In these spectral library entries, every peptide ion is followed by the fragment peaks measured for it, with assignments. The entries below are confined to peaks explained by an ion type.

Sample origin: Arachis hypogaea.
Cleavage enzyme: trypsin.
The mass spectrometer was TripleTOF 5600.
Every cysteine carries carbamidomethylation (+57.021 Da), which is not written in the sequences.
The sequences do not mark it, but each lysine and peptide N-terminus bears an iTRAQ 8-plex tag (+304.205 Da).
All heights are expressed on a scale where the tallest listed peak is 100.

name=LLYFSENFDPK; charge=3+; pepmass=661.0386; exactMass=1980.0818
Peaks
'136.0733': 48 [Y immonium]
'418.3010': 100 [b(1)]
'451.3227': 74 [y(1)]
'531.3794': 71 [b(2)]
'548.3646': 43 [y(2)]
'841.5095': 32 [b(4)]
'1057.6036': 26 [b(6)]
P(correct): 99%

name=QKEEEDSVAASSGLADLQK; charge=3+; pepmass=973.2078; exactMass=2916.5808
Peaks
'562.3524': 41 [y(2)-NH3]
'727.8899': 62 [b(7)++]
'807.4852': 38 [y(4)]
'848.4574': 35 [b(10)++]
'878.5381': 57 [y(5)]
'963.9865': 21 [b(13)++]
'1048.6289': 27 [y(7)]
'1135.6594': 32 [y(8)]
'1293.7563': 28 [y(10)]
'1367.7417': 75 [b(6)]
'1535.8463': 52 [b(8)-H2O]
'1553.8309': 100 [b(8)]
'1624.8713': 58 [b(9)]
P(correct): 99%

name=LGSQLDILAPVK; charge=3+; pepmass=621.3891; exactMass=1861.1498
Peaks
'305.2117': 29 [intact tag]
'418.2964': 93 [b(1)]
'451.3170': 100 [y(1)]
'475.3218': 23 [b(2)]
'550.3950': 17 [y(2)]
'562.3583': 14 [b(3)]
'647.4391': 22 [y(3)]
'690.3978': 14 [b(4)]
'918.5103': 64 [b(6)]
'1031.6217': 31 [b(7)]
P(correct): 99%

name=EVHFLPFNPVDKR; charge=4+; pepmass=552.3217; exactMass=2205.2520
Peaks
'175.1159': 15 [y(1)]
'304.2092': 16 [y(2)++]
'434.2515': 100 [b(1)]
'505.3216': 13 [a(2)]
'533.3301': 95 [b(2)]
'607.4280': 14 [y(2)]
'670.3768': 34 [b(3)]
'705.4146': 15 [y(3)-NH3]
'1276.7496': 37 [y(8)]
P(correct): 98%